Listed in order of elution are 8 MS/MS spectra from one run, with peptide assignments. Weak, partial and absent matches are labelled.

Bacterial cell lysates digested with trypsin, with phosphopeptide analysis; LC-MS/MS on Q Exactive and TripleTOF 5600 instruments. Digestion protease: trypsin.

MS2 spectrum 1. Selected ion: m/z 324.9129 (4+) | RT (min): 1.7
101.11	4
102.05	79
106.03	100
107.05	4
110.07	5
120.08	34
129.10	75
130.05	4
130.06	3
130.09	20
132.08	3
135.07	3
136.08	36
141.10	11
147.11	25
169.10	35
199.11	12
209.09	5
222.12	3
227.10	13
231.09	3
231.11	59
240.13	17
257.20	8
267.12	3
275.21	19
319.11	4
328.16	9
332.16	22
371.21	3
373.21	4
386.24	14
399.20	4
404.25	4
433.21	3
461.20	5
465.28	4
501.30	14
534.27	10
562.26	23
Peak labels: nothing assigned
ID: unidentified

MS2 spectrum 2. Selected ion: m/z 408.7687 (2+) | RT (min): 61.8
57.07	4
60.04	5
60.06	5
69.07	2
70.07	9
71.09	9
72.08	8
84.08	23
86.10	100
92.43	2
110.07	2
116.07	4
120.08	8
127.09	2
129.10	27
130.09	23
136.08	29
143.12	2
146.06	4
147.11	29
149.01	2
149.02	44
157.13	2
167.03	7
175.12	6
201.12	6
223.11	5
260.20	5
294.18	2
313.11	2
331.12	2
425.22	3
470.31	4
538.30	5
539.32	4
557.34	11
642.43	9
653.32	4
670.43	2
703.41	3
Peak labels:
mz,ion
147.11,y1 +K
260.20,y2 +I
470.31,b4
557.34,b5 +S
670.43,b6 +I
129.10,y1-H2O
130.09,y1-NH3
539.32,b5-H2O
642.43,a6
201.12,LS internal
60.04,imm(S)
84.08,imm(K-NH3)
86.10,imm(L/I)
ID: RLSLSIK (very low, 30%)

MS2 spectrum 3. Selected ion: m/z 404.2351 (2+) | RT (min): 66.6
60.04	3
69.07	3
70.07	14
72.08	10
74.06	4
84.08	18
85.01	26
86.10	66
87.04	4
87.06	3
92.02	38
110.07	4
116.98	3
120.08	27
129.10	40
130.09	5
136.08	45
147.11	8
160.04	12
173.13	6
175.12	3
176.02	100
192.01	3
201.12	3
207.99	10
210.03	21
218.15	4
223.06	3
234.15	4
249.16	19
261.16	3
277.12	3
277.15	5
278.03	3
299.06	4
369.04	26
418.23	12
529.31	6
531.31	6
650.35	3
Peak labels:
mz,ion
147.11,y1 +K
218.15,y2 +A
418.23,y4 +EA
531.31,y5 +L
277.15,b2 +LY
129.10,y1-H2O
130.09,y1-NH3
201.12,y2-NH3
249.16,a2
84.08,imm(K-NH3)
86.10,imm(L/I)
136.08,imm(Y)
ID: LYLEAAK (medium, 70%)

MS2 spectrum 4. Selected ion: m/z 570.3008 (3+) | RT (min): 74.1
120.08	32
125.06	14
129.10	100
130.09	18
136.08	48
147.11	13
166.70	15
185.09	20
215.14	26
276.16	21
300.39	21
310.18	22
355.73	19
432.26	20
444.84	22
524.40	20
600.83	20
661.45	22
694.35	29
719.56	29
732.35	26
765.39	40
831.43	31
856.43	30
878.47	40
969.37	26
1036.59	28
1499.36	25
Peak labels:
mz,ion
432.26,y3 +EKR
694.35,y5 +FD
765.39,y6 +A
878.47,y7 +I
732.35,b8
831.43,b9 +V
120.08,imm(F)
ID: KAATDSTGVIAFDEKR (fairly high, 90%)
Intensity explained: 28%
Source protein: Tryptophan--tRNA ligase (trpS, A0AB37V025)
Taxon: Helicobacter pylori

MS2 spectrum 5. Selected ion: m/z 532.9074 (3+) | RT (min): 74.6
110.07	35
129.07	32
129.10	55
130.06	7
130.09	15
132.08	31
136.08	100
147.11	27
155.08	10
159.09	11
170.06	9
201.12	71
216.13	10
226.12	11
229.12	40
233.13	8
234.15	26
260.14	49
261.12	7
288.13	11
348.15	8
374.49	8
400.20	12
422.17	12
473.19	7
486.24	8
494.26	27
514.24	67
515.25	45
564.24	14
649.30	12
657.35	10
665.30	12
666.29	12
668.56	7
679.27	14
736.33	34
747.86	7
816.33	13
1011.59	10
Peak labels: nothing assigned
ID: no peptide assigned

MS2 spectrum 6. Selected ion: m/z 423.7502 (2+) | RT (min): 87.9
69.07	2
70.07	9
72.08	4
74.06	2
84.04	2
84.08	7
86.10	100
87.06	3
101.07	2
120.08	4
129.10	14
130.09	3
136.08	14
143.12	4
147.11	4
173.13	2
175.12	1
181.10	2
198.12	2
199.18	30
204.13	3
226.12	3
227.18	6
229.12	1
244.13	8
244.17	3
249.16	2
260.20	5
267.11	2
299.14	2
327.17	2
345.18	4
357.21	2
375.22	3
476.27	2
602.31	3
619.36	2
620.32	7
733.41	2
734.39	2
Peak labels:
mz,ion
476.27,y4
620.32,y6 +GS
733.41,y7 +I
227.18,b2 +II
244.13,y2-H2O
345.18,y3-H2O
602.31,y6-H2O
199.18,a2
74.06,imm(T)
84.08,imm(K-NH3)
86.10,imm(L/I)
ID: IIGSLTKD (low, 50%)

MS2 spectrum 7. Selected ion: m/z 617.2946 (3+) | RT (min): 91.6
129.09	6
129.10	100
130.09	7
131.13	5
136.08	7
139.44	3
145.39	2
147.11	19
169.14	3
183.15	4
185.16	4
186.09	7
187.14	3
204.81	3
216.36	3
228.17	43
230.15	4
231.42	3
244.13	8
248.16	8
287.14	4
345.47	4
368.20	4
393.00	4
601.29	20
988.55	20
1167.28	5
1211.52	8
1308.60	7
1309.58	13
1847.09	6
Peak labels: nothing assigned
ID: not identified

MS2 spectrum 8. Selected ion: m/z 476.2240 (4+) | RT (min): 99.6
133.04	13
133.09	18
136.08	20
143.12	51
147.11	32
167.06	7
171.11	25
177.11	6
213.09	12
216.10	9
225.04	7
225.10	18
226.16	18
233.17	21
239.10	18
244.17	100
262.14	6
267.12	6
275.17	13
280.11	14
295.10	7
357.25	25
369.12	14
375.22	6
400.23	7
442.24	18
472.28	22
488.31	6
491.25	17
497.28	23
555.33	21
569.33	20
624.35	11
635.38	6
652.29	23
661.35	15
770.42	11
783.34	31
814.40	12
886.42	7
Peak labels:
mz,ion
147.11,y1 +K
244.17,y2 +P
357.25,y3 +L
472.28,y4 +D
569.33,y5 +P
886.42,y8 +DDS
226.16,y2-H2O
216.10,a2
133.04,imm(C(cam))
ID: NEC[+57.0215]FLSHKDDSPDLPK (fairly high, 90%)
Intensity explained: 34%
Source protein: Albumin (ALB, P02769)
Taxon: Bos taurus